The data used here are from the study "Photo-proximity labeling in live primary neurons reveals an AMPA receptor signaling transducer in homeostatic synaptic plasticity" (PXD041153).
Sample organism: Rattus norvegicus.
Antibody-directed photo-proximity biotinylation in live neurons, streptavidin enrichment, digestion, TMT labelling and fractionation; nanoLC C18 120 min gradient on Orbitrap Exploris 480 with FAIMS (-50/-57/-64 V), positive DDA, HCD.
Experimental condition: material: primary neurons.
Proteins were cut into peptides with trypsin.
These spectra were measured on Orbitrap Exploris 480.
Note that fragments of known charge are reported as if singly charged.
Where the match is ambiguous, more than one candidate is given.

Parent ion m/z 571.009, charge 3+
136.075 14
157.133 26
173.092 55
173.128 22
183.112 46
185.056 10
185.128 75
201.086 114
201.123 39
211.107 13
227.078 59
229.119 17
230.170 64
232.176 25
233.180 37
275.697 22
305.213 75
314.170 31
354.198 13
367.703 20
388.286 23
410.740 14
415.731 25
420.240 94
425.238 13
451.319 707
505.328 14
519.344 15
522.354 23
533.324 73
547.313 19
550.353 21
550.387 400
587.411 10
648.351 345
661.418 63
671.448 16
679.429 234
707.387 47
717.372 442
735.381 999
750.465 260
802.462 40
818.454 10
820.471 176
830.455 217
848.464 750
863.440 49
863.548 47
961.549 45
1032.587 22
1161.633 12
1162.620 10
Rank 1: (+304.21)-DLDSIIAEVK(+304.21), probability 99%
Modified residues: a TMTpro tag on the N-terminus and a TMTpro tag on K10
Monoisotopic mass: 1710.0060 Da
Matched intensity: 91%
Cleavages seen: 9 of 9
Observed mass: 1710.005 Da
Cleavage: one end was not made by the enzyme
Order not shown by the fragments: none
Assigned peaks: 157.133: int(IA-CO), 173.092: int(AE-CO), 173.128: int(SI-CO), 183.112: int(SI-H2O), 185.128: int(IA), 201.086: int(AE), 201.123: int(SI), 229.119: int(LD), 275.697: y2++, 305.213: tag ion, 314.170: int(IAE), 420.240: b1+, 451.319: y1+, 505.328: a2+, 533.324: b2+, 550.387: y2+, 648.351: b3+, 661.418: y3-H2O+, 679.429: y3+, 707.387: a4+, 717.372: b4-H2O+, 735.381: b4+, 750.465: y4+, 820.471: a5+, 830.455: b5-H2O+, 848.464: b5+, 863.548: y5+, 961.549: b6+, 1032.587: b7+, 1161.633: b8+